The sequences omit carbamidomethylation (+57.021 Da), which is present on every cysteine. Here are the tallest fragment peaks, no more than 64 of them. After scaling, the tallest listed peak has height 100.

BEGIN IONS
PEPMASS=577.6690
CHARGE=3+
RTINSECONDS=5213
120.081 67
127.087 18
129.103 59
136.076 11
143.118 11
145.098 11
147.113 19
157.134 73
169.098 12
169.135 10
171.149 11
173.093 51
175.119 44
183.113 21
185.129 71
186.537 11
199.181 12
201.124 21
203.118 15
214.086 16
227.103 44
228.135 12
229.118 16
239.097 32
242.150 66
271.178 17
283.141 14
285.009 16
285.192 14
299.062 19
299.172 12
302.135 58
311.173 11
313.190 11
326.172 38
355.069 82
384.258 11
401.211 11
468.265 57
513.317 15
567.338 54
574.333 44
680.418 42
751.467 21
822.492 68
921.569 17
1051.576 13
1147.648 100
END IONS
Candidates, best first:
1) LAGAVTAPEVAALVGHVR	99%
Modified residues: none
Formula: C77H131N23O22
Monoisotopic mass: 1729.9839 Da
Mass error: +0.7 ppm
Backbone bonds with an ion: 11 of 17
Organism: Paracoccus denitrificans
Precursor neutral mass: 1729.985 Da
Order not shown by the fragments: L1-A2, V5-A7, P8-E9, G15-V17
Ion assignments: 145.098 is internal TA-CO, 157.134 is a2, 169.098 is internal AP, 173.093 is internal TA, 175.119 is y1, 183.113 is internal VT-H2O, 185.129 is b2, 201.124 is internal VT, 227.103 is internal PE, 228.135 is internal GAV, 229.118 is internal EV, 242.150 is b3, 285.192 is a4, 299.172 is internal AGAV, 313.190 is b4, 326.172 is internal PEV, 468.265 is y4, 567.338 is y5, 574.333 is y11 2+, 680.418 is y6, 751.467 is y7, 822.492 is y8, 921.569 is y9, 1051.576 is b12, 1147.648 is y11

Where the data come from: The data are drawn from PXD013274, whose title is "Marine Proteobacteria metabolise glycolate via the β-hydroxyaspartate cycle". The specimen is from Paracoccus denitrificans PD1222. Mid-exponential cells in minimal medium with succinate or glycolate; SDS lysis with heat and sonication, TCEP reduction, iodoacetamide alkylation, SP3 cleanup, trypsin digestion, C18 desalting; LC-MS/MS on Q Exactive. Experimental condition: strain: PD1222; material: cells; time: mid-exponential phase; extract: SDS lysate, tryptic peptides (SP3). Proteins were subjected to digestion with trypsin. The instrument was Q Exactive.